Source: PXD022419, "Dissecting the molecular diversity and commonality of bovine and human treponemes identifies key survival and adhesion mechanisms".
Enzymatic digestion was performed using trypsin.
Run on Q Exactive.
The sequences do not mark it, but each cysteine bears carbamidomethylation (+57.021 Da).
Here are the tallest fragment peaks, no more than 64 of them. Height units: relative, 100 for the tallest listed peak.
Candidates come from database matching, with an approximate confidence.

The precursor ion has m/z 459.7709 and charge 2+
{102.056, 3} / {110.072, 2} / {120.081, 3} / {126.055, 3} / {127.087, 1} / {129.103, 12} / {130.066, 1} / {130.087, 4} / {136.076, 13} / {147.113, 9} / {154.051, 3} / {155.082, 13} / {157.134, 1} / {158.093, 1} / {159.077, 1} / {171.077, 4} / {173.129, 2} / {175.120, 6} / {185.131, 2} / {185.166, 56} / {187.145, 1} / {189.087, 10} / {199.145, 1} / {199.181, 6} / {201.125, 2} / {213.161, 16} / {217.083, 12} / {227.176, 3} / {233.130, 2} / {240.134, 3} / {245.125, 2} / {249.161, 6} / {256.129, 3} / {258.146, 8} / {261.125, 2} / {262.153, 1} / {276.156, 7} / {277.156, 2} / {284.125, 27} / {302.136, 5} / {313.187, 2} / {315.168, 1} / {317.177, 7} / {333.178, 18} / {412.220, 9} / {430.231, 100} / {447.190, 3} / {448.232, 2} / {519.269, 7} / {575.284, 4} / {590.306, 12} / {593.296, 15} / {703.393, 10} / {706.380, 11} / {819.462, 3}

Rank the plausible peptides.
VILYPGEK, confident

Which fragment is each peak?
102.056 is imm E | 127.087 is int PG-28 | 129.103 is y1-18 | 130.087 is y1-17 | 136.076 is imm Y | 147.113 is y1 | 155.082 is int PG | 185.166 is a2 | 199.181 is int IL-28 | 213.161 is b2 | 227.176 is int IL | 233.130 is int YP-28 | 249.161 is int LY-28 | 258.146 is y2-18 | 261.125 is int YP | 276.156 is y2 | 277.156 is int LY | 284.125 is int PGE | 315.168 is y3-18 | 333.178 is y3 | 412.220 is y4-18 | 430.231 is y4 | 447.190 is int YPGE | 575.284 is y5-18 | 593.296 is y5 | 706.380 is y6 | 819.462 is y7

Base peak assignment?
m/z 430.231 is identified as y4, representing the last 4 residues (PGEK), charge 1+.

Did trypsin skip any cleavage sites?
None present.

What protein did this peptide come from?
AMP-dependent synthetase/ligase domain-containing protein (HMPREF9195_01413, A0AA87NQJ2, Treponema medium), residues 225 to 232.